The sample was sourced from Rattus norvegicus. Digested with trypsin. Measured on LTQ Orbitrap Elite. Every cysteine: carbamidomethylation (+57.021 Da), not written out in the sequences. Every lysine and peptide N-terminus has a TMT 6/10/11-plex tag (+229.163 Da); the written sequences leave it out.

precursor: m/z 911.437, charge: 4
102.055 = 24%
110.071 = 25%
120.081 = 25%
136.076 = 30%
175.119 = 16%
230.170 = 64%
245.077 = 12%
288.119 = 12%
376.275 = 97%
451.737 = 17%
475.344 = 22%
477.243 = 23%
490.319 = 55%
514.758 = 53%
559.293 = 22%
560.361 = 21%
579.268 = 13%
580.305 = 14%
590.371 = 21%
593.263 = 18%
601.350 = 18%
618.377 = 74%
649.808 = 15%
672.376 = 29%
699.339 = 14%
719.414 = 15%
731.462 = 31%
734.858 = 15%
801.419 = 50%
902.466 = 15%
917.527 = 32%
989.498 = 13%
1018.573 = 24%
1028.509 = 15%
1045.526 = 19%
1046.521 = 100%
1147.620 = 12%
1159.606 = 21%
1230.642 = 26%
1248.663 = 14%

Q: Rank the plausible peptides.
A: {"EAELETSGLALYDGNDDADGETETGEIQNK": "99%"}

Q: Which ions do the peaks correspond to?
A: 102.055 = immonium E | 136.076 = immonium Y | 230.170 = whole tag | 288.119 = GET internal | 376.275 = y1 | 490.319 = y2 | 559.293 = b3 | 601.350 = y3-NH3 | 618.377 = y3 | 672.376 = b4 | 731.462 = y4 | 801.419 = b5 | 902.466 = b6 | 917.527 = y6 | 989.498 = b7 | 1018.573 = y7 | 1028.509 = b8-H2O | 1046.521 = b8 | 1147.620 = y8 | 1159.606 = b9 | 1230.642 = b10 | 1248.663 = y9

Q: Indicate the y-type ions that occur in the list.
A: y1, y2, y3, y4, y6, y7, y8 and y9.